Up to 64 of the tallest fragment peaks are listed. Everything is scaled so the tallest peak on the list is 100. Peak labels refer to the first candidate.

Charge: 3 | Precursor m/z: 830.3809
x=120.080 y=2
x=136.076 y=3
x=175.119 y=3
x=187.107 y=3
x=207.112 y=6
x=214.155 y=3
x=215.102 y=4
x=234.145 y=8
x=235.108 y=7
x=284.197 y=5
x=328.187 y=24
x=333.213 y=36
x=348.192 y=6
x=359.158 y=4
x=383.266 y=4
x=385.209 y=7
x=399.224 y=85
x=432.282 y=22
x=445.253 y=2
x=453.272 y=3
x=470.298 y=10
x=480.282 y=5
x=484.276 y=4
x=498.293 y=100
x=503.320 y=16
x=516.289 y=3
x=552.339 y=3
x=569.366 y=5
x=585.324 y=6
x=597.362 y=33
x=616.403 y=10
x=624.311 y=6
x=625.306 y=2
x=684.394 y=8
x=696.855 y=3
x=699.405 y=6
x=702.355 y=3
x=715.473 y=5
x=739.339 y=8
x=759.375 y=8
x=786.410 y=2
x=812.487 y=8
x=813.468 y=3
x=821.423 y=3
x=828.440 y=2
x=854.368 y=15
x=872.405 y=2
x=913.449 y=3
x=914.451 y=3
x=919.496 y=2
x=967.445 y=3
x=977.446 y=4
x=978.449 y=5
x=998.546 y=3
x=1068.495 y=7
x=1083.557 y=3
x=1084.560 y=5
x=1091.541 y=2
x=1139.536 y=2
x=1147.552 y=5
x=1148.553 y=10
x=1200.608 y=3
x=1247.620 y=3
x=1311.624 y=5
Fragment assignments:
- 175.119: y1
- 624.311: y6
- 739.339: y7
- 854.368: y8
- 967.445: y9
- 1068.495: y10
- 1139.536: y11
- 359.158: b4
- 872.405: b9
- 120.080: F immonium
Candidate peptides: {"SAAEIDEGVFETTATIDN(+0.98)GSFGTR": 0.40}
Measured neutral mass: 2488.121 Da

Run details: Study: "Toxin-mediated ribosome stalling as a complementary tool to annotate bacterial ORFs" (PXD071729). Species sampled: Mycobacterium tuberculosis H37Rv. Peptides were produced with trypsin as the protease. Instrument | Orbitrap Eclipse.